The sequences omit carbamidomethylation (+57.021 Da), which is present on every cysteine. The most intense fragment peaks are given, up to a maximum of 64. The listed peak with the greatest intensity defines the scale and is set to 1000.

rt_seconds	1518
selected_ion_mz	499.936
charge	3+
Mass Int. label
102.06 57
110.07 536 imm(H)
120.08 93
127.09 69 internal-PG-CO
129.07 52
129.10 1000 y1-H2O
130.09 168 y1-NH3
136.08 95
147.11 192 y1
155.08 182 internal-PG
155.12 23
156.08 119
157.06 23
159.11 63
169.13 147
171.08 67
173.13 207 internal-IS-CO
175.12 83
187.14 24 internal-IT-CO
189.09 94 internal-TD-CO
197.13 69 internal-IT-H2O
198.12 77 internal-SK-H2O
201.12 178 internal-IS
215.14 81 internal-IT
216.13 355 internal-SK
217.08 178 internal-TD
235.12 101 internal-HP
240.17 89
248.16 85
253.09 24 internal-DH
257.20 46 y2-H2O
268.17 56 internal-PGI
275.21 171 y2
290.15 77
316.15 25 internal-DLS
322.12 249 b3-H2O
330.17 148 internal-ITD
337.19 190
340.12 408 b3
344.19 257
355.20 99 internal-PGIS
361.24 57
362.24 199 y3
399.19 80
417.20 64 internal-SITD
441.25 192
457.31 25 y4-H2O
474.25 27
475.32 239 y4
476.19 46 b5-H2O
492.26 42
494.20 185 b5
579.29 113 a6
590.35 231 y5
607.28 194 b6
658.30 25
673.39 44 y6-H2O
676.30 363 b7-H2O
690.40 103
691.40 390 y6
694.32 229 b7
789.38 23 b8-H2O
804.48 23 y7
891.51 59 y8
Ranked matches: {"SDHPGISITDLSKK": "confident"}
Source protein: FACT complex subunit SSRP1 (SSRP1, Q08945); Location: 567-580; Precursor neutral mass: 1496.786 Da

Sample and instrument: Sample source (organism): Homo sapiens. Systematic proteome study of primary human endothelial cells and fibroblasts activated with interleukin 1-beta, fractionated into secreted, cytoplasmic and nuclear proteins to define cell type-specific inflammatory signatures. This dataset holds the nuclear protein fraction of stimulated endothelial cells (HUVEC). Sample details: strain: HUVEC (primary human umbilical vein endothelial cells); material: endothelial cells; treatment: interleukin 1-beta; extract: nuclear protein fraction; method: label-free DDA, Q Exactive. Protease: trypsin. Fragmentation used: HCD.